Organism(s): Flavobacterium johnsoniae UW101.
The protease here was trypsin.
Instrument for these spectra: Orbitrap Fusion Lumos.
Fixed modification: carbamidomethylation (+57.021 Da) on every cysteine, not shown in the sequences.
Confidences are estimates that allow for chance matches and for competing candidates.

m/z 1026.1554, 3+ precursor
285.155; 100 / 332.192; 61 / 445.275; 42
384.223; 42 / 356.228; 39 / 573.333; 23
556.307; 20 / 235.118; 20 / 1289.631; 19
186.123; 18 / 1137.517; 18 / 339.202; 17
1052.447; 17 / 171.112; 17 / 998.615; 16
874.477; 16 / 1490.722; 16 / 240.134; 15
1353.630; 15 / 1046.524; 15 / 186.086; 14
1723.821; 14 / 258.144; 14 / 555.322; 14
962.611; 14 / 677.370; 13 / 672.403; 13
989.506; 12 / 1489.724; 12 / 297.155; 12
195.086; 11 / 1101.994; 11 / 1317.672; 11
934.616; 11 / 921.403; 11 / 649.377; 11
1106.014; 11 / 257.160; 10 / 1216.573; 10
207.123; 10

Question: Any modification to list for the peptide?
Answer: Yes. Modification entry: oxidation on M9.

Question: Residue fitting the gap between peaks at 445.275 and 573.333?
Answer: The observed gap, 128.058, agrees with the residue mass of glutamine (Q), 128.059.

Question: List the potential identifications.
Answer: VANVVGHTM(ox)QYHPHGDASIGDAMVQIGQK, probability 99%

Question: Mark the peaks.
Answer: [(332.19, "y3 +GQK"), (445.28, "y4 +I"), (573.33, "y5 +Q"), (672.40, "y6 +V"), (874.48, "y8 +AM"), (989.51, "y9 +D"), (1046.52, "y10 +G"), (1317.67, "y13 +ASI"), (1489.72, "y15 +GD"), (1723.82, "y17 +PH"), (171.11, "b2 +VA"), (285.16, "b3 +N"), (384.22, "b4 +V"), (677.37, "b7 +VGH"), (1216.57, "b11"), (1353.63, "b12 +H"), (1101.99, "b21^2"), (1137.52, "b22^2 +A"), (258.14, "y2-NH3"), (556.31, "y5-NH3"), (1289.63, "b12-CH4SO"), (257.16, "a3"), (356.23, "a4"), (649.38, "a7"), (186.09, "int(AN)"), (195.09, "int(GH)"), (207.12, "int(HP-CO)"), (235.12, "int(HP)"), (1490.72, "y15 M+1")]

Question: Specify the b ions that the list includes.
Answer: b2, b3, b4, b7, b11, b12, b21 and b22.

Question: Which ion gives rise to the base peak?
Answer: Assignment for m/z 285.155: b3, i.e. the first 3 residues (VAN), charge 1+.

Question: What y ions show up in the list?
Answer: y3, y4, y5, y6, y8, y9, y10, y13, y15 and y17.

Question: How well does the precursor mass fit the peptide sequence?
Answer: -6.9 ppm, based on a calculated m/z of 1026.1624.